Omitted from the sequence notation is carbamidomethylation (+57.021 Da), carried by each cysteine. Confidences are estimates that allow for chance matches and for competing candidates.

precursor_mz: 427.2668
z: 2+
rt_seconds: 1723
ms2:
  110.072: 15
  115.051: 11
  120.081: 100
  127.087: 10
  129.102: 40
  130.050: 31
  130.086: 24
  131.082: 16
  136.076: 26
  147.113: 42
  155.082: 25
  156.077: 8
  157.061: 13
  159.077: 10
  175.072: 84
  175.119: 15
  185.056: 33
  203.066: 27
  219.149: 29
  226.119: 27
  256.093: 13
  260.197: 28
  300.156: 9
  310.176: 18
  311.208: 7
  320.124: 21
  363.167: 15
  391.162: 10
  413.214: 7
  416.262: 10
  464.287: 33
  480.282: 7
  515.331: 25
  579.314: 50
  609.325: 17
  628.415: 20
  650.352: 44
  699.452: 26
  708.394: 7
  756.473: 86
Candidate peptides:
1. QPLVLQR (90%)
Elemental formula: C38H68N12O10 | Calculated monoisotopic mass: 852.5181 Da | Species: Mycobacterium tuberculosis | Order not shown by the fragments: Q1-P2, L5-Q6
Fragment matches:
| m/z | ion |
|---|---|
| 175.119 | y1 |
| 226.119 | b2 |
| 311.208 | a3 |
| 416.262 | y3 |
| 515.331 | y4 |
| 628.415 | y5 |

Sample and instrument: Species in the dataset: Homo sapiens and Mycobacterium tuberculosis H37Rv. Conditions of this sample: material: exhaled breath condensate; extract: total protein, trypsin digest. Digestion: trypsin. Instrument | Q Exactive HF-X.